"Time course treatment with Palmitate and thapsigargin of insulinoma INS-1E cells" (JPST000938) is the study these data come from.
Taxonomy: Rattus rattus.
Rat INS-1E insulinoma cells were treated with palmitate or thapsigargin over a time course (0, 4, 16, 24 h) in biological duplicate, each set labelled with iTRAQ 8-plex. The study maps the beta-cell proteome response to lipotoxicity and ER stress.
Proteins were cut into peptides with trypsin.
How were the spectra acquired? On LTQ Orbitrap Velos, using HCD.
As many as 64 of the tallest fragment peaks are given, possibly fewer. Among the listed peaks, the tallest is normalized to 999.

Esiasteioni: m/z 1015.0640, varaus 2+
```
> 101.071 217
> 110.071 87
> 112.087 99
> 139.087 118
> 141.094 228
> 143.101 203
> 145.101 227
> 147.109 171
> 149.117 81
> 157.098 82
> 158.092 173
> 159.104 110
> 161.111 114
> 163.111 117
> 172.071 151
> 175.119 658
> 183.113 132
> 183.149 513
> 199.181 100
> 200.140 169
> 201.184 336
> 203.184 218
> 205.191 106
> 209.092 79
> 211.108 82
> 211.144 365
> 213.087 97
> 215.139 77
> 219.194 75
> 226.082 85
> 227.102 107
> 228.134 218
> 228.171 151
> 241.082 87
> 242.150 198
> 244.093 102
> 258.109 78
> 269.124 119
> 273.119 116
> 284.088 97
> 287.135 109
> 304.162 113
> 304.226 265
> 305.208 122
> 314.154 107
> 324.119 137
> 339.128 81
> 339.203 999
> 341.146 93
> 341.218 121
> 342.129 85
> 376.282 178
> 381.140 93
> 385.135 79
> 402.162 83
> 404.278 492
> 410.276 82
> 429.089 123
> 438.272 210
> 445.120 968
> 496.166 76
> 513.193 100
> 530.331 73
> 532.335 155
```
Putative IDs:
* [+304.2054]-VQETGNEPLQVLIER (90%)
Mods: an iTRAQ 8-plex tag on the N-terminus; Monoisotopic mass: 2028.1158 Da; Precursor error: -1.2 ppm; Explained intensity: 21%; Cleavages seen: 5 of 14; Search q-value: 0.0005; Protein: A-kinase anchoring protein 9 (Akap9, A0A0G2K548); Observed mass: 2028.113 Da; Order not shown by the fragments: E3-V11
Fragment matches: 175.119 (y1+), 304.162 (y2+), 530.331 (y4+), 404.278 (b1+), 532.335 (b2+), 158.092 (y1-NH3+), 287.135 (y2-NH3+), 376.282 (a1+), 101.071 (Q immonium), 112.087 (R-NH3 immonium), 305.208 (cleaved tag)